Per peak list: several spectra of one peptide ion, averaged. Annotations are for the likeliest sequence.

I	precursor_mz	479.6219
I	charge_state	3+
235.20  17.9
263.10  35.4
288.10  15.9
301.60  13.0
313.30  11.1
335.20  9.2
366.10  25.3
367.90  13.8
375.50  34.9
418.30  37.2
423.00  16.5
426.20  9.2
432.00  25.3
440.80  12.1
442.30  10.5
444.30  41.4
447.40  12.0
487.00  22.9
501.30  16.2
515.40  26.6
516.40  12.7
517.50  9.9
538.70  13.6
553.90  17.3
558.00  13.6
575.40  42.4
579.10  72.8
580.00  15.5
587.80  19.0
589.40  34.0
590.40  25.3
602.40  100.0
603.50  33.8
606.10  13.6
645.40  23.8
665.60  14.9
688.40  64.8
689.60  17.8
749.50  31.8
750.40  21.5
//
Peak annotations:
444.30,y4
515.40,y5 +A
602.40,y6 +S
749.50,y7 +F
375.50,y7++
432.00,y8++ +L
587.80,y11++ +ALQ
263.10,b2 +YV
447.40,b4 +AL
575.40,b5 +Q
688.40,b6 +L
418.30,b7++ +F
553.90,b10++ +SAI
589.40,b11++ +A
235.20,a2
603.50,y6 isotope
689.60,b6 isotope
Sequence: YVALQLFSAIAIK (prob. 0.99)
Mods: none
Theoretical neutral mass: 1435.8439 Da
Protein match: Importin-alpha re-exporter (kap109, O13671)
Taxon: Schizosaccharomyces pombe
Residues the ladder does not order: Y1-V2, A3-L4, I12-K13

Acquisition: Sampled organism(s): Schizosaccharomyces pombe. Which fragmentation method? CID. Fragments were measured at unit resolution, so match them within 0.5 m/z.